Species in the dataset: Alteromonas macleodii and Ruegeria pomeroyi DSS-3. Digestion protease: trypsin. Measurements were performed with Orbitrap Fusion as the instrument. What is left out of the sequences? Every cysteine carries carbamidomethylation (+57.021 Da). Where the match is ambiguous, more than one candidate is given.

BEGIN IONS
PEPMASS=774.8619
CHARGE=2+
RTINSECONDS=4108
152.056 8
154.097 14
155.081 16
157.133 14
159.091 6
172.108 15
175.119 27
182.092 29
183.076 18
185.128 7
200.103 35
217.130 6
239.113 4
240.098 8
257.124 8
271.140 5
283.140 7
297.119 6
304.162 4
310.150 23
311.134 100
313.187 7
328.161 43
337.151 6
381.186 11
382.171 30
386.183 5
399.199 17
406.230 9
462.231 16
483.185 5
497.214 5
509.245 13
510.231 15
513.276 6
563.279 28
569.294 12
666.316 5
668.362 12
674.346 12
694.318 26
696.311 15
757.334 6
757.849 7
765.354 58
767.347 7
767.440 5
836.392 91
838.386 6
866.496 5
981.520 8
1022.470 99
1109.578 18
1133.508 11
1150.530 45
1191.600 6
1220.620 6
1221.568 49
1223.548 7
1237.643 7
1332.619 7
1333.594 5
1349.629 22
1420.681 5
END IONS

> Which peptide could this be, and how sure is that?
  QAQAQWAAMTGTER: 0.99

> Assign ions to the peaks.
m/z 175.119: y1
m/z 304.162: y2
m/z 462.231: y4
m/z 563.279: y5
m/z 694.318: y6
m/z 765.354: y7
m/z 836.392: y8
m/z 1022.470: y9
m/z 1150.530: y10
m/z 1221.568: y11
m/z 1349.629: y12
m/z 200.103: b2
m/z 328.161: b3
m/z 399.199: b4
m/z 1133.508: y10-NH3
m/z 666.316: y12-H2O++
m/z 182.092: b2-H2O
m/z 183.076: b2-NH3
m/z 310.150: b3-H2O
m/z 311.134: b3-NH3
m/z 381.186: b4-H2O
m/z 382.171: b4-NH3
m/z 509.245: b5-H2O
m/z 510.231: b5-NH3
m/z 696.311: b6-NH3
m/z 767.347: b7-NH3
m/z 838.386: b8-NH3
m/z 172.108: a2
m/z 271.140: internal AQA
m/z 386.183: internal AQW
m/z 159.091: imm(W)

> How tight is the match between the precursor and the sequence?
The calculated m/z comes out at 774.8648, for an error of -3.8 ppm.

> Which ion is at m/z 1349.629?
The peak at m/z 1349.629 is assigned to y12, which represents the last 12 residues (QAQWAAMTGTER), charge 1+.

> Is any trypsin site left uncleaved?
No missed cleavages.

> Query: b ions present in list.
b2, b3 and b4.